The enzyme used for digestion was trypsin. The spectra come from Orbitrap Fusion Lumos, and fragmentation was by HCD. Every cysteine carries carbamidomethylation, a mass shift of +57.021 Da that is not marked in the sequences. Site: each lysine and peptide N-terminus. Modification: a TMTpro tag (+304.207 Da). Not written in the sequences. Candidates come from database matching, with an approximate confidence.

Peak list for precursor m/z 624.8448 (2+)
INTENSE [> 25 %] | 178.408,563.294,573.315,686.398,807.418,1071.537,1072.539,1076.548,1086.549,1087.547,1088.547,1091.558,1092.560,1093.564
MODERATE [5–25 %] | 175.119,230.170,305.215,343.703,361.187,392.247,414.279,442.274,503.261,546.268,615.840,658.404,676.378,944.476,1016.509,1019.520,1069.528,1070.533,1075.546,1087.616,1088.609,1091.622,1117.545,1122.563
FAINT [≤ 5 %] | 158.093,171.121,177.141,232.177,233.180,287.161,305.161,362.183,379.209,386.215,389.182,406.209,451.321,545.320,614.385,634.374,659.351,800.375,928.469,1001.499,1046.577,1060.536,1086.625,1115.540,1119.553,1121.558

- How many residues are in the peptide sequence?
  Residues: 8.

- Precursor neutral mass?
  The calculation (m/z − 1.00728) × 2 returns 1247.675 Da.

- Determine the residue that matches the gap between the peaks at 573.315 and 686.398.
  Observed difference: 113.083. Matching residue: leucine or isoleucine (L/I). Residue mass: 113.084.

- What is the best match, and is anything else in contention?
  * HMLPSGFR - 0.99

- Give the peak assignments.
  [(175.119, "y1"), (379.209, "y3"), (563.294, "y5"), (676.378, "y6"), (807.418, "y7"), (442.274, "b1"), (573.315, "b2"), (686.398, "b3"), (158.093, "y1-NH3"), (305.161, "y2-NH3"), (362.183, "y3-NH3"), (546.268, "y5-NH3"), (659.351, "y6-NH3"), (414.279, "a1"), (545.320, "a2"), (658.404, "a3"), (615.840, "p-H2O++"), (389.182, "int(PSGF)"), (305.215, "tag ion")]

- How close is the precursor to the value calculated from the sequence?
  The expected m/z is 624.8458, making the error -1.5 ppm.